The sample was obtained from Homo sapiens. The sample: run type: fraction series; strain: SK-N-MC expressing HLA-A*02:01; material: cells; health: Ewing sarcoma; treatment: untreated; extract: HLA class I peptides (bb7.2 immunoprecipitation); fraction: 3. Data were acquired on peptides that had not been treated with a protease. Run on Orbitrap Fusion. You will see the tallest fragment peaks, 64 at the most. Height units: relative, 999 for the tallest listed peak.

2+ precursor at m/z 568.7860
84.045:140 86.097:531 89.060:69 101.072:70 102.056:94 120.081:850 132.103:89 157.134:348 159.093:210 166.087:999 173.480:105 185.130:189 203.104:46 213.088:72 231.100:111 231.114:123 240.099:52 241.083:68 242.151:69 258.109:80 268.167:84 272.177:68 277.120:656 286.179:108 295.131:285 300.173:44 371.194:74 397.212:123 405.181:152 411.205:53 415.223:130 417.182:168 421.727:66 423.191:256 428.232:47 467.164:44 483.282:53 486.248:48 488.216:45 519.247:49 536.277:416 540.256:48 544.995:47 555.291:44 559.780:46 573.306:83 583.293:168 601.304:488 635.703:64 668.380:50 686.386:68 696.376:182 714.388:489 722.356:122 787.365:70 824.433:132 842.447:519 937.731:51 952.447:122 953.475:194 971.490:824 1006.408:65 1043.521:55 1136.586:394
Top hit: ALTEWLQEF, high, 99%
Molecular formula: C54H77N11O16; Error: +2.2 ppm; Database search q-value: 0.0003; Protein: Protein O-GlcNAcase (OGA, O60502); Observed mass: 1135.557 Da; Order not shown by the fragments: A1-L2
Peak assignments: y(1) 166.087; y(2) 295.131; y(3) 423.191; y(4) 536.277; y(5) 722.356; y(7) 952.447; b(2) 185.130; b(3) 286.179; b(4) 415.223; b(5) 601.304; b(6) 714.388; b(7) 842.447; b(8) 971.490; y(2)-H2O 277.120; y(3)-H2O 405.181; y(4)-NH3 519.247; b(3)-H2O 268.167; b(4)-H2O 397.212; b(5)-H2O 583.293; b(6)-H2O 696.376; b(7)-H2O 824.433; b(8)-H2O 953.475; a(2) 157.134; a(5) 573.306; p-H2O^2 559.780; int(TE-CO) 203.104; int(TE-H2O) 213.088; int(TE) 231.100; int(QE-H2O) 240.099; int(LQ) 242.151; int(QE) 258.109; int(WL-CO) 272.177; int(WL) 300.173; int(LQE) 371.194; int(TEW) 417.182; int(WLQ) 428.232; Imm-E-H2O 84.045; Imm-L/I 86.097; Imm-Q 101.072; Imm-E 102.056; Imm-F 120.081; Imm-W 159.093